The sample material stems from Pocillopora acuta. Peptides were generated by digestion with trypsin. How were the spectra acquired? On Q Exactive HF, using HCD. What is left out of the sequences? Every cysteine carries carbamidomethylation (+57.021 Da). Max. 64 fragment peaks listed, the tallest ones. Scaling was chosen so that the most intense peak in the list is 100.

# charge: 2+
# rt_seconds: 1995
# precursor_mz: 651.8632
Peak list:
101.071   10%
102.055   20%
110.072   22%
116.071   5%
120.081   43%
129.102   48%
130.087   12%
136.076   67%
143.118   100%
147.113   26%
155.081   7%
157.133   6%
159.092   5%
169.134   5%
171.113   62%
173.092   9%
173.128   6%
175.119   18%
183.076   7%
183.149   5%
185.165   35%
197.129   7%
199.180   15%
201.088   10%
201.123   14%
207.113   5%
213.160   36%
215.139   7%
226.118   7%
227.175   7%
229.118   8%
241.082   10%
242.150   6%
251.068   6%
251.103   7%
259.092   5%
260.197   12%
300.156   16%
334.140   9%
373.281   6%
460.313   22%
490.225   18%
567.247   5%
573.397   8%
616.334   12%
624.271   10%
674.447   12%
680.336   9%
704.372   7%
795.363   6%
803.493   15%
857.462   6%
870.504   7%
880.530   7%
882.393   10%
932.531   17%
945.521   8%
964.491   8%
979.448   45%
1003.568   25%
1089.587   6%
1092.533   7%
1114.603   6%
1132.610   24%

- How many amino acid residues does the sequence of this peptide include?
  12 residues in total.

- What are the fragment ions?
  y1 147.113
y2 260.197
y3 373.281
y4 460.313
y5 573.397
y6 674.447
y7 803.493
y8 932.531
y9 1003.568
y10 1132.610
b2 171.113
b3 300.156
y1-H2O 129.102
y1-NH3 130.087
y10-H2O 1114.603
a2 143.118
E immonium 102.055

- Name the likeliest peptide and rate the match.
  AVEAEETISLLK
ID confidence: secure
Looks chimeric with: LVIPSDLGYGDR/2 at m/z 652.84, with y1 175.119, b2 213.160, y6 680.336, y7 795.363, y8 882.393, y9 979.448, y10 1092.533